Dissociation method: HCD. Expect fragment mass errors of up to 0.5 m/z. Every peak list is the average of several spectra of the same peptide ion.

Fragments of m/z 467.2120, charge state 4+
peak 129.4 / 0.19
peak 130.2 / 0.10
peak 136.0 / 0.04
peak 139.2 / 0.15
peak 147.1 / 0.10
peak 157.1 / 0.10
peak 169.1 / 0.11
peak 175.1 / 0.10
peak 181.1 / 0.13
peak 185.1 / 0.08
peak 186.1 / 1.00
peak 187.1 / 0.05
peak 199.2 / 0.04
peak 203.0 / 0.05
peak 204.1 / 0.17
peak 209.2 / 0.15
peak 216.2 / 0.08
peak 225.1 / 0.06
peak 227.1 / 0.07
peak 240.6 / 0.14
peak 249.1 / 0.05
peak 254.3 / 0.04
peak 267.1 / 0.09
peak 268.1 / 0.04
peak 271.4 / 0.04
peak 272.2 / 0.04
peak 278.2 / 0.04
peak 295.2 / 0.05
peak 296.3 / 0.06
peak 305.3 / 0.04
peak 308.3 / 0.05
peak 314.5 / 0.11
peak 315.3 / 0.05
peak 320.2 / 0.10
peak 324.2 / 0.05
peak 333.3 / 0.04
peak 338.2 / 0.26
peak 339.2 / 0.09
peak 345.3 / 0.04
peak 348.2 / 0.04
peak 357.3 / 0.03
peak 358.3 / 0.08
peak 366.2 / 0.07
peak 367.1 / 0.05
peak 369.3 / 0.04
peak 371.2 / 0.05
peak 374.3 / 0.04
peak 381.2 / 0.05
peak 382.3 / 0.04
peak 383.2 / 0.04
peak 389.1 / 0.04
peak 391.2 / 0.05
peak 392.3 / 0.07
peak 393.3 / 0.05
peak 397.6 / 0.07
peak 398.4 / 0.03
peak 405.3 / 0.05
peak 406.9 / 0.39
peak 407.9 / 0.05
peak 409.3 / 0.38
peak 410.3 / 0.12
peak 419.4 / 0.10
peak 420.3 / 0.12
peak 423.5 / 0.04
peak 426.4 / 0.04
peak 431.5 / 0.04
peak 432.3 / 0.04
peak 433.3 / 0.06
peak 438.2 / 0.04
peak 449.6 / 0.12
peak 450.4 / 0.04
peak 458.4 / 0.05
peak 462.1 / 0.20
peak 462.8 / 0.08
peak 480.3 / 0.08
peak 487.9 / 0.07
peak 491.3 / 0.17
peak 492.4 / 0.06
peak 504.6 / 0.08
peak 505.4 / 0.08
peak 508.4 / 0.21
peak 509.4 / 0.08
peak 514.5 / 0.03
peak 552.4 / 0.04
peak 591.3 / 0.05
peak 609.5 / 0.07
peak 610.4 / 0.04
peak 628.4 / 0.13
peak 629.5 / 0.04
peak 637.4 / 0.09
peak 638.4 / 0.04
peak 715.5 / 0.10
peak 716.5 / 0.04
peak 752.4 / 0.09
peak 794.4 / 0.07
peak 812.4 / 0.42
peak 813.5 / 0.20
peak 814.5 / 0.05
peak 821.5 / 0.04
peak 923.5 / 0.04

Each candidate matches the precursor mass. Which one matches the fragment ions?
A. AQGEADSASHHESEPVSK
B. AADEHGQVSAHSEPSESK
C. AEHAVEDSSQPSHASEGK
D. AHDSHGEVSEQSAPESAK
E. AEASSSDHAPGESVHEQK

C.

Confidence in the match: secure
Identified fragments:
147.1  y1
204.1  y2
420.3  y4
491.3  y5
628.4  y6
715.5  y7
358.3  y7^2
812.4  y8
406.9  y8^2
338.2  b3
409.3  b4
508.4  b5
637.4  b6
752.4  b7
186.1  y2-H2O
794.4  y8-H2O
320.2  b3-H2O
391.2  b4-H2O
314.5  y9^3 or y6^2
410.3  b4 iso1
492.4  y5 iso1
509.4  b5 iso1
629.5  y6 iso1
638.4  b6 iso1
716.5  y7 iso1
813.5  y8 iso1